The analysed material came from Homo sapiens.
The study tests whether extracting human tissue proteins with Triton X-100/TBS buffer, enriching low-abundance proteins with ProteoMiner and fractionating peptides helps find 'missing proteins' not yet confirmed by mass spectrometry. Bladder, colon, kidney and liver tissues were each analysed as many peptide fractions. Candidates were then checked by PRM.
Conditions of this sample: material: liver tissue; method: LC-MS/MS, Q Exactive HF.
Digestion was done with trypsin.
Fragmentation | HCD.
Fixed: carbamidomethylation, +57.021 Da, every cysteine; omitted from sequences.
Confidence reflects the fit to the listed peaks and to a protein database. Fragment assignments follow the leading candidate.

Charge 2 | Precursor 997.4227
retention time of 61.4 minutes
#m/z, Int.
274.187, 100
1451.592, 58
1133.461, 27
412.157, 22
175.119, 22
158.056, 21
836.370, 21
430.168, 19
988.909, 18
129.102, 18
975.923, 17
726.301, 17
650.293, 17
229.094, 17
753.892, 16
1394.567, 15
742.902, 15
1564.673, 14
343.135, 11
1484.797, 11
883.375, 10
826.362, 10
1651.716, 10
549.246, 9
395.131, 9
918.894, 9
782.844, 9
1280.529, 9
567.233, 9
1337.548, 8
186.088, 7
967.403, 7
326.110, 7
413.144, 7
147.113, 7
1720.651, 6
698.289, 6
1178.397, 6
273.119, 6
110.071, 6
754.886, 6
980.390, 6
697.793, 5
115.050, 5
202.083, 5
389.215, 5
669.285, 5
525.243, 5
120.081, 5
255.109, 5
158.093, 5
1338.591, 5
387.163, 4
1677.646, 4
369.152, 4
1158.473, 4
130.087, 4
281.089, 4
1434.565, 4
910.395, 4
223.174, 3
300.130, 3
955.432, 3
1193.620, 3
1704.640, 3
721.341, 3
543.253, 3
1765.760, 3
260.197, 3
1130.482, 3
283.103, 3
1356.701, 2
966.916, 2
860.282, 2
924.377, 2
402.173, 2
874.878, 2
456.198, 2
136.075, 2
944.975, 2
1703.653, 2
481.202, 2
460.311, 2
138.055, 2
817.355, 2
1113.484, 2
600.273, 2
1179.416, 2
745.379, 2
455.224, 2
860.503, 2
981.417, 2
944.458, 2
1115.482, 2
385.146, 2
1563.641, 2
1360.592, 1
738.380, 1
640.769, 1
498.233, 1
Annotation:
110.071 H immonium
115.050 int(GG)
120.081 F immonium
158.056 b1
158.093 y1-17
175.119 y1
186.088 int(AN)
202.083 int(NS)
229.094 b2
255.109 int(ANS-18)
273.119 int(ANS)
274.187 y2
326.110 b3-17
343.135 b3
389.215 y3
402.173 a4
412.157 b4-18
413.144 b4-17
430.168 b4
525.243 b5-18
543.253 b5
549.246 y4
567.233 y8^2+
600.273 b6
640.769 y9^2+
650.293 y5
669.285 y10^2+
697.793 y11^2+
698.289 y11^2+ 13C
726.301 y12^2+
782.844 y13^2+
817.355 y14-18^2+
826.362 y14^2+
836.370 y6
883.375 y15^2+
910.395 y16-17^2+
918.894 y16^2+
981.417 b10-17
988.909 parent-17^2+
1130.482 a11
1133.461 y8
1158.473 b11
1280.529 y9
1337.548 y10
1394.567 y11
1434.565 y12-17
1451.592 y12
1564.673 y13
1651.716 y14
1720.651 b15
1765.760 y15
First choice: [Carbamyl]-NANSLGGGFHCWTCDVR
Estimated confidence: confident
Other possibilities: -
Chemical formula: C82H120N28O27S2; Monoisotopic mass: 1992.8319 Da; Error: -0.5 ppm; Source protein: Glycine amidinotransferase, mitochondrial (GATM, P50440); Species: Homo sapiens; Order not shown by the fragments: H10-C11